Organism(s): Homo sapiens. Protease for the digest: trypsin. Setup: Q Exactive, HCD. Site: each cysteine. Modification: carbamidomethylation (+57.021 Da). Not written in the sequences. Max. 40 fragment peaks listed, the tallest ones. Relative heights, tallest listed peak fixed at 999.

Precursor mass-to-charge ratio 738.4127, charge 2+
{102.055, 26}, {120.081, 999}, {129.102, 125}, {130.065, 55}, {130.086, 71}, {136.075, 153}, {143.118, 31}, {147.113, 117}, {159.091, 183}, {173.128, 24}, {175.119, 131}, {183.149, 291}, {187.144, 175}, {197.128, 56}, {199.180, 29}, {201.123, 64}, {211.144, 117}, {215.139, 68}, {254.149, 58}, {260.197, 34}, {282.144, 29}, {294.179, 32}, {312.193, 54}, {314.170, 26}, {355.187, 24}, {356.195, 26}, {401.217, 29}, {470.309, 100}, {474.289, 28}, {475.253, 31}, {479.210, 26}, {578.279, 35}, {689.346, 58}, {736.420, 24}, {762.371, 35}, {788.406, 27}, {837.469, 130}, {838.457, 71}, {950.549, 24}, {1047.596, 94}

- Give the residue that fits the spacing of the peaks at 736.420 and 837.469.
  It works out to 101.049, which fits threonine (T) (residue mass 101.048).

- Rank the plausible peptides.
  {"[Gln->pyro-Glu]-QGIFPITYVDVIK": "firm, 99%"}

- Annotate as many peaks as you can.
  120.081 -> immonium F | 129.102 -> y(1)-18 | 130.086 -> y(1)-17 | 136.075 -> immonium Y | 147.113 -> y(1) | 183.149 -> int PI-28 | 187.144 -> int IT-28 | 197.128 -> int IT-18 | 211.144 -> int PI | 215.139 -> int IT | 254.149 -> a(3) | 260.197 -> y(2) | 282.144 -> b(3) | 294.179 -> int PIT-18 | 312.193 -> int PIT | 314.170 -> int VDV | 474.289 -> y(4) | 475.253 -> int PITY | 479.210 -> int TYVD | 689.346 -> int PITYVD | 736.420 -> y(6) | 837.469 -> y(7) | 950.549 -> y(8) | 1047.596 -> y(9)

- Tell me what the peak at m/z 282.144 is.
  m/z 282.144 represents b(3), namely the first 3 residues (QGI), charge 1+.